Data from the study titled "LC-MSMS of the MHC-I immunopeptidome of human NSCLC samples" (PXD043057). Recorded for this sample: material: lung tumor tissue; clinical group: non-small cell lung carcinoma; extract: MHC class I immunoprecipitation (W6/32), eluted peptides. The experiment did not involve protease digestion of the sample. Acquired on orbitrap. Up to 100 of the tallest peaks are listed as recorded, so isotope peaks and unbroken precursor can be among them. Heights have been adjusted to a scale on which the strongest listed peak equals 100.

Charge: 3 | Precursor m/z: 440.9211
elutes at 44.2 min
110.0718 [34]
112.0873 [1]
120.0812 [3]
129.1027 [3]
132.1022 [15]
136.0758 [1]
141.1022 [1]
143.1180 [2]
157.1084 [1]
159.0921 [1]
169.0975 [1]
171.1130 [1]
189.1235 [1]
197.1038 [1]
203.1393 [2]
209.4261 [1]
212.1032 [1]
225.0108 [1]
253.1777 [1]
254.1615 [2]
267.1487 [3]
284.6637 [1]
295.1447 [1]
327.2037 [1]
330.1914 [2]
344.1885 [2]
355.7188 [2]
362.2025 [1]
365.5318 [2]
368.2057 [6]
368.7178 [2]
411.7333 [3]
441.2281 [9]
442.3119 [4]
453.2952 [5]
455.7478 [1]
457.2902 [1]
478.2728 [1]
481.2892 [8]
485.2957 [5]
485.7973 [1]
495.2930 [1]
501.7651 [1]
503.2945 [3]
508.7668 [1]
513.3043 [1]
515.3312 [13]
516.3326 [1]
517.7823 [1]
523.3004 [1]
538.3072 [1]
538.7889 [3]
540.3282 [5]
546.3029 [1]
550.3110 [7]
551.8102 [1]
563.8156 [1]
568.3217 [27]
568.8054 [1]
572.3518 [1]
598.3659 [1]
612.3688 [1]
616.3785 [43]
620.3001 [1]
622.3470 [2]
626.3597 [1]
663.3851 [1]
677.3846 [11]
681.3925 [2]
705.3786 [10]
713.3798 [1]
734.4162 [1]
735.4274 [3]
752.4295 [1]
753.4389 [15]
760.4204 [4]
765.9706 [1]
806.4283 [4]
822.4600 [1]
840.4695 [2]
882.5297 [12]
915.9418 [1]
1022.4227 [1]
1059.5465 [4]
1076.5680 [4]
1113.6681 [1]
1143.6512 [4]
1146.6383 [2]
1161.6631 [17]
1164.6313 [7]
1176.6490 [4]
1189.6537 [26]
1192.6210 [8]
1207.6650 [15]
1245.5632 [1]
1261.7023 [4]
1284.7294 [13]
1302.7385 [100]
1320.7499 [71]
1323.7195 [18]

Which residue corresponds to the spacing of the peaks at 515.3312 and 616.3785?
The spacing comes out at 101.0473. That corresponds to threonine (T), residue mass 101.0477.

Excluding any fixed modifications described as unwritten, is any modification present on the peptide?
None.

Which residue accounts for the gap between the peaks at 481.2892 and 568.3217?
gap=87.0325; residue=serine (S); residue mass=87.0320

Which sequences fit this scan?
* RPNLSHTGRGIL - near certain, 99%

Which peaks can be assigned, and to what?
110.07 immonium H | 112.09 immonium R-NH3 | 132.10 y1 | 143.12 internal GI-CO | 171.11 internal GI | 212.10 internal PN | 254.16 b2 | 284.66 b5++ | 344.19 b6-H2O++ | 368.21 b3 | 411.73 y8-H2O++ | 453.30 a4 | 481.29 b4 | 501.77 b9-NH3++ | 515.33 y5 | 516.33 y5 isotope | 538.79 b10++ | 540.33 a5 | 550.31 b5-H2O | 568.32 b5 | 598.37 y6-H2O | 616.38 y6 | 677.38 a6 | 705.38 b6 | 735.43 y7-H2O | 753.44 y7 | 806.43 b7 | 822.46 y8-H2O | 840.47 y8 | 1059.55 b10-NH3 | 1076.57 b10 | 1146.64 y11-H2O | 1161.66 a11 | 1189.65 b11 | 1320.75 precursor

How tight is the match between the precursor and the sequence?
Error in ppm: -0.6 (calculated m/z 440.9213).

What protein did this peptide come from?
RING-type E3 ubiquitin-protein ligase PPIL2 (PPIL2, Q13356), residues 355 to 366.

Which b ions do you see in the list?
b2, b3, b4, b5, b6, b7, b10 and b11.